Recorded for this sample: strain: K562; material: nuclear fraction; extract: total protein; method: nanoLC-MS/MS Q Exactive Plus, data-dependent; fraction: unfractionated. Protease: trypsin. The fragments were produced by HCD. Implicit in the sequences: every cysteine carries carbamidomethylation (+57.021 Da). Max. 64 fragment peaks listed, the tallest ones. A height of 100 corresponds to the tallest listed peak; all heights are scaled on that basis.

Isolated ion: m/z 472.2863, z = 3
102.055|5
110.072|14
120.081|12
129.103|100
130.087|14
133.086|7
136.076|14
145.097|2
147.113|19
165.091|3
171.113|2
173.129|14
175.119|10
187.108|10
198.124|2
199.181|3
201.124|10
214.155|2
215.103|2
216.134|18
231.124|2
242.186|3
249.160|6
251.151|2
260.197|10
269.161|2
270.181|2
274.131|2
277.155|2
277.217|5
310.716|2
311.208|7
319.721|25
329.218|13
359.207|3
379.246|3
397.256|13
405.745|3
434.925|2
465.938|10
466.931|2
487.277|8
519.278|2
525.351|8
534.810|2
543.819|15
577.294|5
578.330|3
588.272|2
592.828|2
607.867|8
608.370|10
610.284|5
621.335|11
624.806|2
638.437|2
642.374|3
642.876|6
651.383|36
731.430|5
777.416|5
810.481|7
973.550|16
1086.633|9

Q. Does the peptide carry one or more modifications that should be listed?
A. None to report.

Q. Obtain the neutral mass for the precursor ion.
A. Neutral mass: 1413.837 Da; formula: (m/z − 1.00728) × 3.

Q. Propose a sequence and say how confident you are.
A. ISKLYGDLKHLK (confident)

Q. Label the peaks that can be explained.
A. y(1) (147.113); y(2) (260.197); y(3) (397.256); y(4) (525.351); y(5) (638.437); y(5)^2+ (319.721); y(7) (810.481); y(7)^2+ (405.745); y(8) (973.550); y(8)^2+ (487.277); y(9) (1086.633); y(9)^2+ (543.819); y(10)^2+ (607.867); y(11)^2+ (651.383); b(2) (201.124); b(3) (329.218); b(7) (777.416); b(10)^2+ (578.330); y(1)-H2O (129.103); y(1)-NH3 (130.087); y(2)-H2O (242.186); y(3)-H2O (379.246); y(9)-H2O^2+ (534.810); y(11)-H2O^2+ (642.374); y(11)-NH3^2+ (642.876); b(3)-H2O (311.208); a(2) (173.129); int(SK-H2O) (198.124); int(SK) (216.134); int(LY-CO) (249.160); int(HL) (251.151); int(LY) (277.155); imm H (110.072); imm Y (136.076); y(10)^2+ M+1 (608.370)

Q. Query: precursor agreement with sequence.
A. The theoretical value, m/z 472.2854, yields a relative error of +1.9 ppm.

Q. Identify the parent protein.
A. Succinate dehydrogenase [ubiquinone] flavoprotein subunit, mitochondrial (SDHA, P31040), residues 539 to 550.

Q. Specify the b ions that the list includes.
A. b2, b3, b7 and b10.

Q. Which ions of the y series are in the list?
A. y1, y2, y3, y4, y5, y7, y8, y9, y10 and y11.